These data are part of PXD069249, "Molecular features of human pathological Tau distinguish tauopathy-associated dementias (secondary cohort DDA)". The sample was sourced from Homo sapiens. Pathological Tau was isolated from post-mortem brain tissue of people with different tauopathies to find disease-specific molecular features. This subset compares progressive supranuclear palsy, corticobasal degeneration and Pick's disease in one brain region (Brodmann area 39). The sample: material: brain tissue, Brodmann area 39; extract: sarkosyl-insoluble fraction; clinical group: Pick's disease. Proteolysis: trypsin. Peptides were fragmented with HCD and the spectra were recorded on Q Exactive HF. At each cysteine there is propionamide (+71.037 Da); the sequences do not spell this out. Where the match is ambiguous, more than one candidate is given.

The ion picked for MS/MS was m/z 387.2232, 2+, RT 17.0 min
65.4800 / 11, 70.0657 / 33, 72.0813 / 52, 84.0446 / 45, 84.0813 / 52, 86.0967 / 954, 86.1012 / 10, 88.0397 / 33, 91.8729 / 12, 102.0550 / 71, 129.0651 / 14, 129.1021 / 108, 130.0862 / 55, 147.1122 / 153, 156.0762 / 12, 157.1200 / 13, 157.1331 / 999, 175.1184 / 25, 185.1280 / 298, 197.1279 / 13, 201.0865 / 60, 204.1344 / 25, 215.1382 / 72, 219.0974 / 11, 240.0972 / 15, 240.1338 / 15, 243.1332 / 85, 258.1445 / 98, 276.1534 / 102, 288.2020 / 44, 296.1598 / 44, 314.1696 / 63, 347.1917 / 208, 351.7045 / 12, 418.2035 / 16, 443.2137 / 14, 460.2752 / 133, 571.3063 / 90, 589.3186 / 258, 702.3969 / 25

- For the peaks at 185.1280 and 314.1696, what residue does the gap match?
  A difference of 129.0416 is observed; it matches glutamate (E), residue mass 129.0426.

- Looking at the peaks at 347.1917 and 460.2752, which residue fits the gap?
  A gap of 113.0835 fits leucine or isoleucine (L/I), residue mass 113.0841.

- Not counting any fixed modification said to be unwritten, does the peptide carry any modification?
  Nope.

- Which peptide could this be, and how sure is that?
  ALEIAEK
Chance of being right: 0.99

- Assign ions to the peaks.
  E-H2O immonium	84.04
K-NH3 immonium	84.08
L/I immonium	86.10
E immonium	102.06
y1-H2O	129.10
y1-NH3	130.09
y1	147.11
a2	157.13
b2	185.13
AE internal	201.09
LE-CO internal	215.14
LE internal	243.13
y2-H2O	258.14
y2	276.15
b3-H2O	296.16
b3	314.17
y3	347.19
y6^2	351.70
EIAE internal	443.21
y4	460.28
y5-H2O	571.31
y5	589.32
y6	702.40

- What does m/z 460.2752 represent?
  m/z 460.2752 corresponds to y4, i.e. the last 4 residues (IAEK), charge 1+.

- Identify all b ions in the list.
  b2 and b3.

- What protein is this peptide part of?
  Glycogen debranching enzyme (AGL, P35573), residues 1400 to 1406.

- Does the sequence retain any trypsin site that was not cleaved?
  Missed sites: 0.